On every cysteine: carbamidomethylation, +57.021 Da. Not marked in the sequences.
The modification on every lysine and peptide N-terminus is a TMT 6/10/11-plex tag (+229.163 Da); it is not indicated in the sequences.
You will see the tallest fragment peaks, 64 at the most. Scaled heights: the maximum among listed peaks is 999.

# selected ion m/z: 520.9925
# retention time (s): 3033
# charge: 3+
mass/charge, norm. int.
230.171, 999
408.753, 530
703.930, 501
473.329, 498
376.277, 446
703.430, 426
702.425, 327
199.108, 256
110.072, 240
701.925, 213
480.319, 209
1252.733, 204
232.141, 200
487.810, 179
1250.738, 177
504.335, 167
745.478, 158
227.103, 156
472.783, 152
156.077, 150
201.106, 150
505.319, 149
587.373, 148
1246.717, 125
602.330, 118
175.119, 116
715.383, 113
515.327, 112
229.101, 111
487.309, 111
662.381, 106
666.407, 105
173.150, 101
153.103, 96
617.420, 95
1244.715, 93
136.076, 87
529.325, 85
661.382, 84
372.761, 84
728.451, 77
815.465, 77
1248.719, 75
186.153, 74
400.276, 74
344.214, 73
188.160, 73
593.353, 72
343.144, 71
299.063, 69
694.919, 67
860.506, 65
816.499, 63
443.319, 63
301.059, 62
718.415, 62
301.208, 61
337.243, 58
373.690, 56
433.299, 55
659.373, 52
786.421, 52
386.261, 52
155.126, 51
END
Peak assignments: 230.17 -> intact tag | 344.21 -> b1 | 376.28 -> y1 | 408.75 -> b3++ | 472.78 -> b4++ | 487.31 -> y2-NH3 | 504.34 -> y2 | 529.33 -> b5++ | 593.35 -> b6++ | 617.42 -> y3 | 728.45 -> y4-NH3 | 745.48 -> y4 | 816.50 -> b3 | 860.51 -> y5
Potential peptides:
#1 NKDQLQK 99%
Mods: only the fixed ones
Molecular formula: C60[13C]12H124N15[15N]3O19
Theoretical neutral mass: 1559.9604 Da
Share of listed intensity explained: 31%
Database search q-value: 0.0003
Measured neutral mass: 1559.956 Da
Residues whose order the peaks leave open: none

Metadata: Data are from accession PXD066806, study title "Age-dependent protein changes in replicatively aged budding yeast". The sample analysed here came from Saccharomyces cerevisiae. Recorded for this sample: strain: BY4743 (diploid); material: isolated nuclei. The protease here was trypsin. Data were collected on Q Exactive.